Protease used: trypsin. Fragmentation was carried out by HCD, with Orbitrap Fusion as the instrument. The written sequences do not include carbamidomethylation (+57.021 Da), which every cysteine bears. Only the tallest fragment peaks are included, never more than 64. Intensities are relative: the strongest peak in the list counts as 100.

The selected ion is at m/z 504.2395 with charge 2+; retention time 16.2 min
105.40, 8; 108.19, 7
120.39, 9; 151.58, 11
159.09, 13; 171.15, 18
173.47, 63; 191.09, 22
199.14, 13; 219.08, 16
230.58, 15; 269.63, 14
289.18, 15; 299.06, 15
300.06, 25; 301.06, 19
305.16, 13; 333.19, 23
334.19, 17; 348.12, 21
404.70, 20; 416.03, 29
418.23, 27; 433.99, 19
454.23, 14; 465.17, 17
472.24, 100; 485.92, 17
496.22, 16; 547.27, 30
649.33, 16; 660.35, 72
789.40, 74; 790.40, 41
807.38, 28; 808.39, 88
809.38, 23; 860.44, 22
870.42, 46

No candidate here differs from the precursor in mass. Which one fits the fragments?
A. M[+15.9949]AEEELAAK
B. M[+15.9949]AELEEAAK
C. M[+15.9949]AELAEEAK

B.

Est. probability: 0.99
Ion assignments: 472.24 = prec-CH4SO 2+, 789.40 = y7, 660.35 = y6, 547.27 = y5, 418.23 = y4, 860.44 = y8, 191.09 = a2, 348.12 = b3, 219.08 = b2, 289.18 = y3